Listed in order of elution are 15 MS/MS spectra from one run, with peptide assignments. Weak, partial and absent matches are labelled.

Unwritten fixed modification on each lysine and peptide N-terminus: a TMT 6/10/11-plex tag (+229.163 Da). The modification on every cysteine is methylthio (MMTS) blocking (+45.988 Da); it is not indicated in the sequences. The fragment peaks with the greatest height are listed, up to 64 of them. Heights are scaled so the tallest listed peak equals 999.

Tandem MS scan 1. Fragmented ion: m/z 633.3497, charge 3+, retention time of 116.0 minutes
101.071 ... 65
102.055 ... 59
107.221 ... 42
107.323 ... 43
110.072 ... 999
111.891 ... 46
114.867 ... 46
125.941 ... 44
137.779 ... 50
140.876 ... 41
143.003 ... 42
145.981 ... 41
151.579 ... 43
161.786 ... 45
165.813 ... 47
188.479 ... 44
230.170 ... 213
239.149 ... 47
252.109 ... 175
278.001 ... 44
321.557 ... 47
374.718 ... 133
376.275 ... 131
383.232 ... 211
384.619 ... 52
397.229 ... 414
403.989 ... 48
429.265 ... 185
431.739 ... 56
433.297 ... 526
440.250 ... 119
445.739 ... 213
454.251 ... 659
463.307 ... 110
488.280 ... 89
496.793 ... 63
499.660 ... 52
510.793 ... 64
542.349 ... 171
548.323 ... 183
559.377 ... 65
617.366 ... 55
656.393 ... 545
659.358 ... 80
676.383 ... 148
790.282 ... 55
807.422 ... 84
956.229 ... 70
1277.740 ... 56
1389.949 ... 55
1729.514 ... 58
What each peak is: 376.275 is y1; 433.297 is y2; 548.323 is y3; 676.383 is y4; 807.422 is y5; 429.265 is b2; 542.349 is b3; 656.393 is b4; 397.229 is b5^2; 454.251 is b6^2; 510.793 is b7^2; 659.358 is y4-NH3; 445.739 is b6-NH3^2; 252.109 is internal NH; 101.071 is immonium Q; 110.072 is immonium H; 230.170 is tag ion
Best match: AQINHNIAMQN[Deamidated]GK - 99%
Mods: deamidation on N11
Matched intensity: 70%
Cleavages seen: 11 of 12

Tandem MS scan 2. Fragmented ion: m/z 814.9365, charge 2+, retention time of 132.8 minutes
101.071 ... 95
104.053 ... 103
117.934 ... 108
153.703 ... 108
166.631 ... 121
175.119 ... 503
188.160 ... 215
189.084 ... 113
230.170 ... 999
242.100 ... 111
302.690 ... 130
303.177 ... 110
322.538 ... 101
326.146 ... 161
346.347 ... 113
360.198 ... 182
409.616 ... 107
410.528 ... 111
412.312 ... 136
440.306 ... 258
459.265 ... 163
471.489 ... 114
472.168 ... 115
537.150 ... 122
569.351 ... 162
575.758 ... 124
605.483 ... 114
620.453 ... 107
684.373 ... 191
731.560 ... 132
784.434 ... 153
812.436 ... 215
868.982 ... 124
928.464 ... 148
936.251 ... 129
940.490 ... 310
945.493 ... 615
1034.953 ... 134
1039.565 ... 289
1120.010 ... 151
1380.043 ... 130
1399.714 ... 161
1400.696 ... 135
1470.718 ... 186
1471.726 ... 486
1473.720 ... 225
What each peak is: 175.119 is y1; 303.177 is y2; 360.198 is y3; 459.265 is y4; 945.493 is y8; 440.306 is b2; 569.351 is b3; 684.373 is b4; 812.436 is b5; 940.490 is b6; 1039.565 is b7; 928.464 is y8-NH3; 412.312 is a2; 784.434 is a5; 101.071 is immonium Q; 104.053 is immonium M; 230.170 is tag ion
Best match: PLEDQQVMVGQR - 99%
Mods: only the fixed ones
Matched intensity: 53%
Cleavages seen: 10 of 11

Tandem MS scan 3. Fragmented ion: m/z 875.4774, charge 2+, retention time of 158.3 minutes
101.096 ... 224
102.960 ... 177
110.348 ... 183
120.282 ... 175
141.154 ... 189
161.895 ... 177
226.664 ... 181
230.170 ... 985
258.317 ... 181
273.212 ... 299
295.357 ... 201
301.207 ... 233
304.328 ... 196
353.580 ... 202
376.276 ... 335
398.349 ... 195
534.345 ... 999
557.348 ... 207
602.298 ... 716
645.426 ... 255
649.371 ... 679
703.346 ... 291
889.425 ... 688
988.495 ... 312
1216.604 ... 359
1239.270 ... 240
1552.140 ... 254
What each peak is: 376.276 is y1; 534.345 is y3; 649.371 is y4; 301.207 is b1; 602.298 is b4; 703.346 is b5; 889.425 is b6; 988.495 is b7; 1216.604 is b9; 273.212 is a1; 230.170 is tag ion
Best match: AEGDTWVLN[Deamidated]GTK - 90%
Mods: deamidation on N9
Matched intensity: 65%
Cleavages seen: 8 of 11

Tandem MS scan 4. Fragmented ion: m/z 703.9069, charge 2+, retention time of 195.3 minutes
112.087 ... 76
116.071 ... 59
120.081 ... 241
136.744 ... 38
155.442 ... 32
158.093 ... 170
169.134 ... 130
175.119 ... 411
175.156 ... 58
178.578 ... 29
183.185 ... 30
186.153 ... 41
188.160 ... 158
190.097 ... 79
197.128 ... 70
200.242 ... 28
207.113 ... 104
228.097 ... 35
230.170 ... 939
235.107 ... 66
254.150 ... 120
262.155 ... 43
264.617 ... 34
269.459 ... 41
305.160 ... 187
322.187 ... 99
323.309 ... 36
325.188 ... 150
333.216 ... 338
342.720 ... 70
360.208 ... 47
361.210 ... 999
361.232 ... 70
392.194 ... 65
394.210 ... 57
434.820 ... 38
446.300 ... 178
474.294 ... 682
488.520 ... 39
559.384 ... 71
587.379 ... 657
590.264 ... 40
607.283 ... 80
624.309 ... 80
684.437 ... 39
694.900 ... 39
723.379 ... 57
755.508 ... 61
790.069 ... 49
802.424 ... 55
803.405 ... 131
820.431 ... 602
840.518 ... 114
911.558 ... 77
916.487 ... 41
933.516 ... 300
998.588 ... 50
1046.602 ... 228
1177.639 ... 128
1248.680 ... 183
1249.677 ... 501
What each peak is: 175.119 is y1; 322.187 is y2; 624.309 is y6; 723.379 is y7; 820.431 is y8; 933.516 is y9; 1046.602 is y10; 361.210 is b1; 474.294 is b2; 587.379 is b3; 684.437 is b4; 840.518 is b6; 911.558 is b7; 998.588 is b8; 158.093 is y1-NH3; 305.160 is y2-NH3; 392.194 is y3-NH3; 607.283 is y6-NH3; 802.424 is y8-H2O; 803.405 is y8-NH3; 916.487 is y9-NH3; 333.216 is a1; 446.300 is a2; 559.384 is a3; 694.900 is p-H2O^2; 169.134 is internal PV-CO; 197.128 is internal PV; 207.113 is internal SF-CO; 235.107 is internal SF; 254.150 is internal PVG; 325.188 is internal PVGA; 112.087 is immonium R-NH3; 120.081 is immonium F; 230.170 is tag ion
Best match: MILPVGASSFR - 99%
Mods: only the fixed ones
Matched intensity: 79%
Cleavages seen: 10 of 10
Termini: one end was not made by the enzyme

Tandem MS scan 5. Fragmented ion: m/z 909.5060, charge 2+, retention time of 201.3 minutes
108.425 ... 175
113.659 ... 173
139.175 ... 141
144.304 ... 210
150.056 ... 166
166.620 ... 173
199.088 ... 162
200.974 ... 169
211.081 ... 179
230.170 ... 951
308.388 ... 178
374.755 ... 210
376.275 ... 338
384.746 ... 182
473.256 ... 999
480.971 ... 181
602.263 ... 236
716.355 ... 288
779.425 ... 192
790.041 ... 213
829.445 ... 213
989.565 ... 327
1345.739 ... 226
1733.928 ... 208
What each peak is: 376.275 is y1; 779.425 is y5; 989.565 is y7; 1345.739 is y10; 473.256 is b2; 716.355 is b4; 829.445 is b5; 230.170 is tag ion
Best match: QN[Deamidated]GWLPISAMNK - 75%

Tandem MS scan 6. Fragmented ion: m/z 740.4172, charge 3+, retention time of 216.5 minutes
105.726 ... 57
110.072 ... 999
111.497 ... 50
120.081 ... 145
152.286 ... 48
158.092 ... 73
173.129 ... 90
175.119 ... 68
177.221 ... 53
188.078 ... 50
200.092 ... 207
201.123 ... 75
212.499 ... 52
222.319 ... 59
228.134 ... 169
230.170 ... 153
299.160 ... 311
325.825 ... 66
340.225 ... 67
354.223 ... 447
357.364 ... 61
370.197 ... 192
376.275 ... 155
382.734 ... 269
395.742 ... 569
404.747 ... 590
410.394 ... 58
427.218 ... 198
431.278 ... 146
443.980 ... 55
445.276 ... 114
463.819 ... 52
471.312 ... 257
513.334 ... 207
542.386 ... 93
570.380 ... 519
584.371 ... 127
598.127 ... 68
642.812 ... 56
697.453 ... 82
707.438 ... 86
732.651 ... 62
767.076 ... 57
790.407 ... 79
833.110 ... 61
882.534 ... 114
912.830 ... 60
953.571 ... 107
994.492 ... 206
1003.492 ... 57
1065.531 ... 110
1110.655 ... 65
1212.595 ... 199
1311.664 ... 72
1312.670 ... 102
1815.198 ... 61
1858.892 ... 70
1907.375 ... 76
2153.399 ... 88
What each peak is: 175.119 is y1; 790.407 is y8; 994.492 is y10; 1065.531 is y11; 1212.595 is y12; 1311.664 is y13; 471.312 is b3; 570.380 is b4; 707.438 is b5; 354.223 is b5^2; 404.747 is b6^2; 158.092 is y1-NH3; 395.742 is b6-H2O^2; 445.276 is b7-H2O^2; 542.386 is a4; 173.129 is internal TV-CO; 201.123 is internal TV; 228.134 is internal GAV; 110.072 is immonium H; 120.081 is immonium F; 230.170 is tag ion; 1312.670 is y13+i
Best match: IGAVHTVVFAGFSAESLAGR selected as M+1 - 99%
Mods: only the fixed ones
Matched intensity: 59%
Cleavages seen: 10 of 19

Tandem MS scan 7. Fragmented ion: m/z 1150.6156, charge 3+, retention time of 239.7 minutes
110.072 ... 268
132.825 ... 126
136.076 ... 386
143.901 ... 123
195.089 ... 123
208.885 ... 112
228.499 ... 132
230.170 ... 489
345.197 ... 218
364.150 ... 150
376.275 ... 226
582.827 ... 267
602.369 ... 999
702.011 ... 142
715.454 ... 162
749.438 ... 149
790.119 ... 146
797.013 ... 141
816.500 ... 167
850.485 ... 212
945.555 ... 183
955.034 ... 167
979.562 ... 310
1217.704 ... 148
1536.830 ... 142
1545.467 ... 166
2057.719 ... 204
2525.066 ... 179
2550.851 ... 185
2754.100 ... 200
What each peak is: 376.275 is y1; 602.369 is y3; 715.454 is y4; 816.500 is y5; 979.562 is y6; 749.438 is b5; 850.485 is b6; 945.555 is b7-H2O; 364.150 is internal YAE; 110.072 is immonium H; 136.076 is immonium Y; 230.170 is tag ion
Best match: VFTTATLSGGYAEYALAADHTVYTLPEK selected as M+2 - 90%
Mods: only the fixed ones
Matched intensity: 56%
Cleavages seen: 7 of 27

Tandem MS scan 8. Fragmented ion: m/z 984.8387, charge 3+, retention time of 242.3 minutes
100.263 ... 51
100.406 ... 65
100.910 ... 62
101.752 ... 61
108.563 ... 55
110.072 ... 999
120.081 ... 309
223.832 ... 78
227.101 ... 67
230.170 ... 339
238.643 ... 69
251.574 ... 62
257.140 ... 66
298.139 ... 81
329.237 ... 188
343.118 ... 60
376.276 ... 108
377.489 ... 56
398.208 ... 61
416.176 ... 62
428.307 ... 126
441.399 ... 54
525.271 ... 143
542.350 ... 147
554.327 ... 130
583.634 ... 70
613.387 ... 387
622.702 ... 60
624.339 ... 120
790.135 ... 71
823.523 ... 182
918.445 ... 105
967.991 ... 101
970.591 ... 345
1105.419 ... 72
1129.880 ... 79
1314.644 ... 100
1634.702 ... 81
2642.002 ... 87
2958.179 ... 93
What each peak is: 376.276 is y1; 525.271 is y2; 624.339 is y3; 918.445 is y5; 1314.644 is y9; 329.237 is b1; 428.307 is b2; 542.350 is b3; 613.387 is b4; 823.523 is b6; 970.591 is b7; 554.327 is b8^2; 967.991 is b16^2; 227.101 is internal PE; 298.139 is internal PEA; 416.176 is internal VNSD; 110.072 is immonium H; 120.081 is immonium F; 230.170 is tag ion
Best match: VVNAPIFHVNSDDPEAVMYVCK selected as M+1 - 99%
Mods: only the fixed ones
Matched intensity: 74%
Cleavages seen: 13 of 21

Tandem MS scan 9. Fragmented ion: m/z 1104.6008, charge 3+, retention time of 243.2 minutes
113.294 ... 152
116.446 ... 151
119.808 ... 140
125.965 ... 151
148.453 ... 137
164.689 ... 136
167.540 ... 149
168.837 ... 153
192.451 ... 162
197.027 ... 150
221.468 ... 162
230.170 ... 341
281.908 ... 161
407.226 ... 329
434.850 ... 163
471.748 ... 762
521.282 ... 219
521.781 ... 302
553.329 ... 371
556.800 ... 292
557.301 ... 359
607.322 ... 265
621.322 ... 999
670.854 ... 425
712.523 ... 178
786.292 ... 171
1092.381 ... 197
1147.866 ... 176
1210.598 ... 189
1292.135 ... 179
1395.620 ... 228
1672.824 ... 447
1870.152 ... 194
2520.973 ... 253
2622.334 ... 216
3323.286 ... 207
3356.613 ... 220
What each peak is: 553.329 is b3; 407.226 is b5^2; 471.748 is b6^2; 521.282 is b7^2; 556.800 is b8^2; 621.322 is b9^2; 670.854 is b10^2; 230.170 is tag ion; 521.781 is b7^2+i; 557.301 is b8^2+i
Best match: SVHPYEVAEVIALPVEQGNSPYLQWVR selected as M+2 - 90%
Mods: only the fixed ones
Matched intensity: 46%
Cleavages seen: 7 of 26

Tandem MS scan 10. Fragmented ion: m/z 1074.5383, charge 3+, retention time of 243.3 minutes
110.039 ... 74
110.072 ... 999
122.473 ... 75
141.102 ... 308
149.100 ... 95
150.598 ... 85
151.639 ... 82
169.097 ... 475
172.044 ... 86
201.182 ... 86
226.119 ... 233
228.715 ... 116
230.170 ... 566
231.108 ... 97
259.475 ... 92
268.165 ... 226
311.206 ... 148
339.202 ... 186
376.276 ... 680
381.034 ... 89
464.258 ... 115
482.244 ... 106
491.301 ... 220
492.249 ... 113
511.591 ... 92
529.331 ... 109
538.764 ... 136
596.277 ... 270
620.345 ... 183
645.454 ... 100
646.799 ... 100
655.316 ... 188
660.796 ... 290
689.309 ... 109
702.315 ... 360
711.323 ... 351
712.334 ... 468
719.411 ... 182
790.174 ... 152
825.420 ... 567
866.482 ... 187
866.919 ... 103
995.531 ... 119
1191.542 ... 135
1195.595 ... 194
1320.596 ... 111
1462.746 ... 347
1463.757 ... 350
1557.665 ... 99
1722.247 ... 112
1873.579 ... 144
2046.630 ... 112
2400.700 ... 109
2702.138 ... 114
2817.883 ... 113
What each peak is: 376.276 is y1; 491.301 is y2; 620.345 is y3; 719.411 is y4; 866.482 is y5; 995.531 is y6; 1195.595 is y8; 1462.746 is y11; 492.249 is b2; 655.316 is b3; 712.334 is b4; 825.420 is b5; 538.764 is b7^2; 1191.542 is b8; 596.277 is b8^2; 1320.596 is b9; 660.796 is b9^2; 711.323 is b10^2; 702.315 is b10-H2O^2; 464.258 is a2; 141.102 is internal PA-CO; 169.097 is internal PA; 226.119 is internal PAG; 268.165 is internal GLP; 339.202 is internal PAGL; 110.072 is immonium H; 230.170 is tag ion; 1463.757 is y11+i
Best match: CIYGLHNDETPAGLPAVAEEFVEDK - 99%
Mods: only the fixed ones
Matched intensity: 75%
Cleavages seen: 16 of 24
Termini: one end was not made by the enzyme

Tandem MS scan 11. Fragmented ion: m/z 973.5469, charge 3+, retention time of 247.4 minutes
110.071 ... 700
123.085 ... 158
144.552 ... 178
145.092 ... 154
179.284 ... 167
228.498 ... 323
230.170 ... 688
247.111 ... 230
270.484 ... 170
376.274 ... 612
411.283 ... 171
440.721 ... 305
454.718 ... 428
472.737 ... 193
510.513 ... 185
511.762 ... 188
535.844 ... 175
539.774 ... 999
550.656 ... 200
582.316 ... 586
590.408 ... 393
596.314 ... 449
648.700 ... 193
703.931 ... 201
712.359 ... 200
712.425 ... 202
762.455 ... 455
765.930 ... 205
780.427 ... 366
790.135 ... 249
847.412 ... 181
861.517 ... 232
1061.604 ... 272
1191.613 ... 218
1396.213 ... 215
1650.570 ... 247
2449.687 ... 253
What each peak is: 376.274 is y1; 590.408 is y3; 762.455 is y5; 861.517 is y6; 1061.604 is y8; 454.718 is b6^2; 539.774 is b8^2; 1191.613 is b9; 596.314 is b9^2; 110.071 is immonium H; 230.170 is tag ion
Best match: GPEEEHLGLLGPVIWAEVGDTIK selected as M+1 - 90%
Mods: only the fixed ones
Matched intensity: 48%
Cleavages seen: 8 of 22

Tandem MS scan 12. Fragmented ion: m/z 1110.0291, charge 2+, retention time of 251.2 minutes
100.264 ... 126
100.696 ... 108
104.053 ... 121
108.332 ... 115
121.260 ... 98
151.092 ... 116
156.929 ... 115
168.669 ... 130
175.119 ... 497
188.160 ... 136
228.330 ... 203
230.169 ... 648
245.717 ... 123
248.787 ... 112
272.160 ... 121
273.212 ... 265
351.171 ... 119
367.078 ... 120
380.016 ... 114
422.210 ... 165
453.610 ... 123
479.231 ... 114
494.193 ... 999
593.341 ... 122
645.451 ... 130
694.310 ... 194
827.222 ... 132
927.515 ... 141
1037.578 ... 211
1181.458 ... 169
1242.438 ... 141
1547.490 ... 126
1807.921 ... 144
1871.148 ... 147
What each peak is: 175.119 is y1; 593.341 is y5; 1037.578 is y9; 494.193 is b2; 694.310 is b4; 1181.458 is b8; 351.171 is a1; 272.160 is internal SAI; 479.231 is internal LSMF; 104.053 is immonium M; 230.169 is tag ion
Best match: CDLSNEEDILSMFSAIR selected as M+1 - 85%
Mods: only the fixed ones
Matched intensity: 51%
Cleavages seen: 5 of 16

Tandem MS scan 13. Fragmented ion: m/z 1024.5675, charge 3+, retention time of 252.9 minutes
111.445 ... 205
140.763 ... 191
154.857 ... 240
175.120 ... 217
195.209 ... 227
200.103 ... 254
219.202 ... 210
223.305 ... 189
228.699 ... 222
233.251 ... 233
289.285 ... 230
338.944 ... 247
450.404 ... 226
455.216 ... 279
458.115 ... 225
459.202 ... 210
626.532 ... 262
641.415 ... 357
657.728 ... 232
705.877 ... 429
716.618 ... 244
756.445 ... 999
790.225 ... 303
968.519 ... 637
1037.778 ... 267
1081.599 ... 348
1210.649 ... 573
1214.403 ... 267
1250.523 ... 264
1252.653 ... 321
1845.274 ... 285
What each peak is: 175.120 is y1; 641.415 is b4; 756.445 is b5; 968.519 is b7; 1081.599 is b8; 1210.649 is b9
Best match: VQLADPDLEQAALLIQALGNHEDVIR selected as M+1 - 60%

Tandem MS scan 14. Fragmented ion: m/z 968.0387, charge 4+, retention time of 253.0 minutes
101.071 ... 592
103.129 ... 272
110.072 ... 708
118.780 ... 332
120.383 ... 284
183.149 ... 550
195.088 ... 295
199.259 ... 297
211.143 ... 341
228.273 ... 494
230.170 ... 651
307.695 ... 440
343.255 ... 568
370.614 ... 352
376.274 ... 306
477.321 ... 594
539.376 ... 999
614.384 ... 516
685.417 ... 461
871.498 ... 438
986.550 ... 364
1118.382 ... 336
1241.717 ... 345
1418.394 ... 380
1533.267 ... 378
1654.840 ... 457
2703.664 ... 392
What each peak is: 376.274 is y1; 477.321 is y2; 614.384 is y3; 307.695 is y3^2; 685.417 is y4; 871.498 is y5; 1654.840 is y12; 343.255 is b1; 539.376 is b3; 986.550 is b16^2; 183.149 is internal PL-CO; 195.088 is internal GH; 211.143 is internal PL; 101.071 is immonium Q; 110.072 is immonium H; 230.170 is tag ion
Best match: LPVPPLQQSLGHYLQALQPIVSEEEWAHTK selected as M+2 - 90%
Mods: only the fixed ones
Matched intensity: 68%
Cleavages seen: 9 of 29

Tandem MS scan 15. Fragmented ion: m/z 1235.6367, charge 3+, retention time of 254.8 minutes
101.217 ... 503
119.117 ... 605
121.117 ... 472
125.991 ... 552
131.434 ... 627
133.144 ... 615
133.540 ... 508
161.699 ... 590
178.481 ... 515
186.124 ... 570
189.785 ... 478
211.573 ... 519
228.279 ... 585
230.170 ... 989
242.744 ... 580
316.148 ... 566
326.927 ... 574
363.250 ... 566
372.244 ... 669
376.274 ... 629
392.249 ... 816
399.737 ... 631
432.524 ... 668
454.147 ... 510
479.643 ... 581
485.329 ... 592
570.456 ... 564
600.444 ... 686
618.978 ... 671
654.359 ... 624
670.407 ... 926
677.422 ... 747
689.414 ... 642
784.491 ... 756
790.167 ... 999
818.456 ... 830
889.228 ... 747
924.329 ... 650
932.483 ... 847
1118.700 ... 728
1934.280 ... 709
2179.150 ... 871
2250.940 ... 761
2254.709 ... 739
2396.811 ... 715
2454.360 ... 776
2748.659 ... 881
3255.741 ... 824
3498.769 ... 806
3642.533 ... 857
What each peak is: 376.274 is y1; 689.414 is y4; 818.456 is y5; 372.244 is b2; 485.329 is b3; 670.407 is b5; 932.483 is b7; 230.170 is tag ion
Best match: AALANLCIGDVITAIDGENTSSMTHLEAQNK - 60%

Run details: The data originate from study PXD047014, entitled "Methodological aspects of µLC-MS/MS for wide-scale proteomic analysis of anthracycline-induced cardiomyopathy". Origin (species): Oryctolagus cuniculus. The study tests whether microflow LC-MS/MS can replace nanoflow LC-MS/MS for deep TMT-based proteomics, applied to rabbit left ventricular myocardium from severe daunorubicin-induced cardiomyopathy. Three daunorubicin-treated and three saline control rabbits were TMT-labelled, pooled, and analysed after 1D or 2D (high-pH fractionation) separation. LV myocardium lysed in SDC/urea, TCEP/MMTS, acetone precipitation, Lys-C/trypsin digestion, TMT 10-plex labelling and pooling, high-pH reversed-phase fractionation, microflow (HALO C18, 1 mm) or nanoflow LC on Q Exactive Plus, positive mode MS2. Recorded for this sample: strain: New Zealand White; material: left ventricular myocardium; tmt channels: daunorubicin-treated and saline control, 3 animals each. The proteins were cleaved with trypsin. Peptide fragmentation: HCD.